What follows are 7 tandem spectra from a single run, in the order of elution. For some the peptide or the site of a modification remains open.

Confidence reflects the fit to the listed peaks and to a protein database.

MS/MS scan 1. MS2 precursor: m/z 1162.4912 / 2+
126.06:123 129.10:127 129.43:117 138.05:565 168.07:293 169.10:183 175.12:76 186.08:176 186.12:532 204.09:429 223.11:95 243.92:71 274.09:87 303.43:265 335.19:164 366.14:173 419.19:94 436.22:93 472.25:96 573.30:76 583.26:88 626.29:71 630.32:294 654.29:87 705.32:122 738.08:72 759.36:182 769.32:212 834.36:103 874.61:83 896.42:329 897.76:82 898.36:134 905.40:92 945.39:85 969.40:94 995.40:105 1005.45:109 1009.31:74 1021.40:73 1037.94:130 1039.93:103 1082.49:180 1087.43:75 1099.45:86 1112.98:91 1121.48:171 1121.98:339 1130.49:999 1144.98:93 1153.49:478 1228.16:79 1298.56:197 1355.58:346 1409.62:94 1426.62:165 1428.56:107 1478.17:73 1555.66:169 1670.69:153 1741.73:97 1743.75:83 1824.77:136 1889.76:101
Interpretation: SYK[Carbamidomethyl]M[Oxidation]ADEAGSEADHEGTHSTK, probability 65% or [Carbamidomethyl]-SYKM[Oxidation]ADEAGSEADHEGTHSTK, probability 10%
Ion assignments, assuming the first:
y1-H2O: 129.10
a2: 223.11
y3: 335.19
b3-NH3: 419.19
b3: 436.22
y4: 472.25
y5: 573.30
b4: 583.26
y6: 630.32
b5: 654.29
b6-CH4SO: 705.32
y7: 759.36
b6: 769.32
b7-CH4SO: 834.36
y8: 896.42
b7: 898.36
b8-CH4SO: 905.40
b8: 969.40
b18(2+): 995.40
y10: 1082.49
p-CH4SO(2+): 1130.49
p-H2O(2+): 1153.49
y12: 1298.56
y13: 1355.58
y14: 1426.62
b13: 1428.56
y15: 1555.66
y16: 1670.69
y17: 1741.73
y18-CH4SO: 1824.77

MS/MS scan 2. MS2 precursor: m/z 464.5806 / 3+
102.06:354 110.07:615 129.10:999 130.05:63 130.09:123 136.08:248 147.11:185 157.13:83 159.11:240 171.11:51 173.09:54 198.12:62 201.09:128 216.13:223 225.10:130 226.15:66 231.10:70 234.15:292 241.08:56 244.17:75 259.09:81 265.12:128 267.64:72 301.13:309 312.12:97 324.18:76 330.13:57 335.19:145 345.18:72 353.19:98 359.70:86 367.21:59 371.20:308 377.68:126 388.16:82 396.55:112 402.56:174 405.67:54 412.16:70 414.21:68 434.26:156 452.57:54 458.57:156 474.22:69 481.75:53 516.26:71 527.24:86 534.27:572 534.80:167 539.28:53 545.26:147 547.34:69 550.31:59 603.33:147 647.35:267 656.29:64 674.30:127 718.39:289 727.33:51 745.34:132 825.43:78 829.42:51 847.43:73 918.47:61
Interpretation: EYHTEK[Carbamidomethyl]LVTSK, probability 35%
Ion assignments:
a1: 102.06
H immonium: 110.07
y1-H2O: 129.10
y1-NH3: 130.09
Y immonium: 136.08
y1: 147.11
y2-H2O: 216.13
y2: 234.15
a2: 265.12
y3: 335.19
y9(3+): 367.21
b3-H2O: 412.16
y4: 434.26
p-H2O(3+): 458.57
y5: 547.34
y9(2+): 550.31

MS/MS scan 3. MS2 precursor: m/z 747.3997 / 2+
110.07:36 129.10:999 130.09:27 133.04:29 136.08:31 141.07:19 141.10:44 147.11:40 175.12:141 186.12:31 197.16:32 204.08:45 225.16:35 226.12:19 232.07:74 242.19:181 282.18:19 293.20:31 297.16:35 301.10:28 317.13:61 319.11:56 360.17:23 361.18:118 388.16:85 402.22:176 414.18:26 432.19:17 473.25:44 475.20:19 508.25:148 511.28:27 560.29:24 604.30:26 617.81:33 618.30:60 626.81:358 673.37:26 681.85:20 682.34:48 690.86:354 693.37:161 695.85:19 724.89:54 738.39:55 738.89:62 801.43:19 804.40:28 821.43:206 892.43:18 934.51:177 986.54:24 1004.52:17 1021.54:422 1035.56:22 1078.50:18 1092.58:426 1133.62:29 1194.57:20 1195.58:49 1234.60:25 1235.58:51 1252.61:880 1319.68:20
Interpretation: LKC[Carbamidomethyl]ASLQK[Carbamidomethyl]FGER, probability 90%
Ion assignments:
C(cam) immonium: 133.04
y1: 175.12
int C[Carbamidomethyl]A-CO: 204.08
b2-NH3: 225.16
int C[Carbamidomethyl]A: 232.07
b2: 242.19
int C[Carbamidomethyl]AS-H2O: 301.10
int C[Carbamidomethyl]AS: 319.11
int KC[Carbamidomethyl]A: 360.17
y3: 361.18
b3: 402.22
int C[Carbamidomethyl]ASL: 432.19
b4: 473.25
y4: 508.25
y8(2+): 511.28
b5: 560.29
y10-H2O(2+): 617.81
y10-NH3(2+): 618.30
y10(2+): 626.81
b6: 673.37
y11-H2O(2+): 681.85
y11-NH3(2+): 682.34
y11(2+): 690.86
y5: 693.37
p-H2O(2+): 738.39
p-NH3(2+): 738.89
b7: 801.43
y6-NH3: 804.40
y6: 821.43
y7: 934.51
b8: 986.54
y8-NH3: 1004.52
y8: 1021.54
y9: 1092.58
b9: 1133.62
y10-H2O: 1234.60
y10-NH3: 1235.58
y10: 1252.61
b11: 1319.68

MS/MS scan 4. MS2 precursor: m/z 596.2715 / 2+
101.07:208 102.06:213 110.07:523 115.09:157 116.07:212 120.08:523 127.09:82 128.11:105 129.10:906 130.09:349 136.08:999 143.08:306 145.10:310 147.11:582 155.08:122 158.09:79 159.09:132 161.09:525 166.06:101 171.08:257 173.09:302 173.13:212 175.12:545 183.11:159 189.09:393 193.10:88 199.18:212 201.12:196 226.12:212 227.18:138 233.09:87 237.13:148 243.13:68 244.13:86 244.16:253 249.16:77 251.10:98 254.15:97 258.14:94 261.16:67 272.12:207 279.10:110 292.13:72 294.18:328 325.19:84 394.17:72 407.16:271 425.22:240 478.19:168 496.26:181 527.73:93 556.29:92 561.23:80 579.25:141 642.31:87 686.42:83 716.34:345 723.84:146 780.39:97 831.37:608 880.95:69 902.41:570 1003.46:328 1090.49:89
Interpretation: TSTAD[Carbamidomethyl]YAMFK, probability 35%
Ion assignments:
F immonium: 120.08
y1-H2O: 129.10
y1-NH3: 130.09
Y immonium: 136.08
int TA-CO: 145.10
y1: 147.11
int TA-H2O: 155.08
a2: 161.09
b2-H2O: 171.08
int TA: 173.09
b2: 189.09
b3-H2O: 272.12
y2: 294.18
int AD[Carbamidomethyl]Y: 407.16
y3: 425.22
int AD[Carbamidomethyl]YA: 478.19
y4: 496.26
y6: 831.37
y7: 902.41
y8: 1003.46
y9: 1090.49

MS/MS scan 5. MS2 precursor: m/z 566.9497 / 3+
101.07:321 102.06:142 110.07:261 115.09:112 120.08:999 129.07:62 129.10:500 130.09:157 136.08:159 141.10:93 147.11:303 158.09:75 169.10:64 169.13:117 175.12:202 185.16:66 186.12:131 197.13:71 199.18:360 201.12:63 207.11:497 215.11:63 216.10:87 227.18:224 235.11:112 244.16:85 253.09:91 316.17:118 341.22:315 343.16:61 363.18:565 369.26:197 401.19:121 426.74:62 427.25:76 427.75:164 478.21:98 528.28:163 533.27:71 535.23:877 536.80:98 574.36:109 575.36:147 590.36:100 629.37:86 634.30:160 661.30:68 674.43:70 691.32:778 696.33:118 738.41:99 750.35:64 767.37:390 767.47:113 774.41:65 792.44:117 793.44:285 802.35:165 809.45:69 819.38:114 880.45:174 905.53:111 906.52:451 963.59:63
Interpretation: SFFK[Carbamidomethyl]EALQGVGDMGR, probability 65% or SFFKE[Carbamidomethyl]ALQGVGDMGR, probability 5%
Ion assignments, assuming the first:
Q immonium: 101.07
E immonium: 102.06
F immonium: 120.08
y1-NH3: 158.09
y1: 175.12
a2: 207.11
y2-NH3: 215.11
b2: 235.11
y3: 363.18
y8-H2O(2+): 401.19
y4: 478.21
b9(2+): 533.27
y5: 535.23
y6: 634.30
y7: 691.32
b5: 696.33
b6-NH3: 750.35
b6: 767.37
y8-NH3: 802.35
y8: 819.38
b7: 880.45

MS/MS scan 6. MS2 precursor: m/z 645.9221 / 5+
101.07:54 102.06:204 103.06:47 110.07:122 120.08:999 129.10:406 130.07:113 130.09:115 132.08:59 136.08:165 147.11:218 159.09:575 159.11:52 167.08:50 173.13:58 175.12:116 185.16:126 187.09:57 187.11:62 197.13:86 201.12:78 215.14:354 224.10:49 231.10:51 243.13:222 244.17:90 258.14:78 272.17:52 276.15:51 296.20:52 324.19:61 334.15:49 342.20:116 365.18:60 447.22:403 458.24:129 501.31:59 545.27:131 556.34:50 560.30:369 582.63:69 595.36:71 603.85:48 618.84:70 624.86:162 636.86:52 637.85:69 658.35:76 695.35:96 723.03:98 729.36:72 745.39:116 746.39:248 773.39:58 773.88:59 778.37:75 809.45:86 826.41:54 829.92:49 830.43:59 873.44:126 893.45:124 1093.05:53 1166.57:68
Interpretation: K[Carboxymethyl]NWIQYKEGFGHLSPTGTTEFWLGNEK, probability 25% or KNWIQYK[Carboxymethyl]EGFGHLSPTGTTEFWLGNEK, probability 15%
Ion assignments, assuming the first:
Q immonium: 101.07
E immonium: 102.06
H immonium: 110.07
F immonium: 120.08
y1-H2O: 129.10
y1-NH3: 130.09
Y immonium: 136.08
y1: 147.11
W immonium: 159.09
a1: 159.11
int LS-CO: 173.13
y3-NH3(2+): 187.09
int LS: 201.12
int TE: 231.10
y2-H2O: 258.14
y2: 276.15
int FW: 334.15
y6-NH3(2+): 365.18
y4: 447.22
y5: 560.30
y6-NH3: 729.36
y6: 746.39
b12(2+): 773.88
b20(3+): 778.37
b13(2+): 830.43
y7: 893.45

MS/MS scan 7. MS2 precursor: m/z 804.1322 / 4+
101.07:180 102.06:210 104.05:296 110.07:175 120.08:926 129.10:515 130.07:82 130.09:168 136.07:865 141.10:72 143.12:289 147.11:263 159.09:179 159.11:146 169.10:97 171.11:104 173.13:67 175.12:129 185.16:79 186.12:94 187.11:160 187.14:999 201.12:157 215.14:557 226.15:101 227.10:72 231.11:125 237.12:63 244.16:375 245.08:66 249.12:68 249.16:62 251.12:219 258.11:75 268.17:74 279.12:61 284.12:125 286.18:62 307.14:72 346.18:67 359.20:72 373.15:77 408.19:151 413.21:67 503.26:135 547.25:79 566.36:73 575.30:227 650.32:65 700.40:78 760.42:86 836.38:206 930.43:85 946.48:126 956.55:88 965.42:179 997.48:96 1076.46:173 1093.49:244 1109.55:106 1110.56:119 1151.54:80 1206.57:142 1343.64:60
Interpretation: TLMFGSYLDDEKNWGLSFYADK[Carbamidomethyl]PETTK, probability 40%
Ion assignments:
E immonium: 102.06
M immonium: 104.05
F immonium: 120.08
y1-H2O: 129.10
y1-NH3: 130.09
Y immonium: 136.07
int GL-CO: 143.12
y1: 147.11
W immonium: 159.09
int GL: 171.11
int LS-CO: 173.13
a2: 187.14
int LS: 201.12
b2: 215.14
int PE: 227.10
int DE: 245.08
int MF-CO: 251.12
int MF: 279.12
b3: 346.18
y5: 575.30
y6: 760.42
y8: 946.48
y9: 1109.55
y11: 1343.64

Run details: The study's record names Homo sapiens and Mycobacterium tuberculosis H37Rv. Proof-of-concept study testing whether pulmonary tuberculosis can be diagnosed from exhaled breath condensate (EBC) by detecting Mycobacterium tuberculosis lipids, lipoarabinomannan and proteins. Label-free proteomics compared individual EBCs from smear-positive adult TB patients and culture- or smear-positive children with healthy adults, healthy children and adults with bacterial pneumonia, and followed some children during anti-TB treatment. Recorded for this sample: material: exhaled breath condensate; extract: total protein, trypsin digest. Proteolysis was carried out with trypsin. Instrument | Q Exactive HF-X.